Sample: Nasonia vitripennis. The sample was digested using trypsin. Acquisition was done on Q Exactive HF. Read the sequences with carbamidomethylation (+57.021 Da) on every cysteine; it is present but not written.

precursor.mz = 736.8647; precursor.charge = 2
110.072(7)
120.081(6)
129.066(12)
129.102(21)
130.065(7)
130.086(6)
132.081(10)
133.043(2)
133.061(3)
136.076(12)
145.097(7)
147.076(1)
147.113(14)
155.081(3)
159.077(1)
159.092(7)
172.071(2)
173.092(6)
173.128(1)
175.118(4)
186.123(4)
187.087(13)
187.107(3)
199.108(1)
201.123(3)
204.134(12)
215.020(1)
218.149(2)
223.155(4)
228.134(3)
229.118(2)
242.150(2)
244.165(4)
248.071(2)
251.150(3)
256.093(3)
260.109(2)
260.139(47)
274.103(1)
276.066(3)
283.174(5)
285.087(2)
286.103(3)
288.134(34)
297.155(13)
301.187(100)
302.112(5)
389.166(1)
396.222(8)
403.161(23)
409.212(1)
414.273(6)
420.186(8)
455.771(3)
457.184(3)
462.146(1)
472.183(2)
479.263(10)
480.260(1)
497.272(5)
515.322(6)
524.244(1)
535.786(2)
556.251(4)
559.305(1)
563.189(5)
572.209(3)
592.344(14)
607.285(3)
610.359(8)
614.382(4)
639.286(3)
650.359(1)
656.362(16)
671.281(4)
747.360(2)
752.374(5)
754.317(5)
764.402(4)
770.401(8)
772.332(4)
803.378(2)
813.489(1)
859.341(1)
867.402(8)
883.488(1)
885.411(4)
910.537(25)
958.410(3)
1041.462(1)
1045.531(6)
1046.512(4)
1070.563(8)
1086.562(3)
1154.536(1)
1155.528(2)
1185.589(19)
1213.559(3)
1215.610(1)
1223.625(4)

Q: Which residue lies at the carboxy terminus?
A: Lysine, K.

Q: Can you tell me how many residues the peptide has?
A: 13 residues long.

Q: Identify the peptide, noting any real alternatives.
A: TWDCPAQVTIPGK (99%)

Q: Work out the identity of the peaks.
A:
m/z 129.102: y(1)-H2O
m/z 130.086: y(1)-NH3
m/z 133.043: Imm-C(cam)
m/z 147.113: y(1)
m/z 155.081: internal-PG
m/z 159.092: Imm-W
m/z 173.128: internal-VT-CO
m/z 186.123: y(2)-H2O
m/z 187.107: y(2)-NH3
m/z 201.123: internal-VT
m/z 204.134: y(2)
m/z 228.134: internal-QV
m/z 248.071: internal-DC-CO
m/z 260.139: a(2)
m/z 276.066: internal-DC
m/z 283.174: y(3)-H2O
m/z 288.134: b(2)
m/z 297.155: internal-PAQ
m/z 301.187: y(3)
m/z 302.112: internal-WD
m/z 396.222: internal-PAQV
m/z 403.161: b(3)
m/z 414.273: y(4)
m/z 455.771: y(9)^2+
m/z 457.184: internal-CPAQ
m/z 462.146: internal-WDC
m/z 497.272: internal-PAQVT
m/z 515.322: y(5)
m/z 535.786: y(10)^2+
m/z 563.189: b(4)
m/z 610.359: internal-PAQVTI
m/z 614.382: y(6)
m/z 813.489: y(8)
m/z 859.341: b(7)
m/z 910.537: y(9)
m/z 958.410: b(8)
m/z 1070.563: y(10)
m/z 1154.536: b(10)-H2O
m/z 1155.528: b(10)-NH3
m/z 1185.589: y(11)

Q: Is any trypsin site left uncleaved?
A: There are none.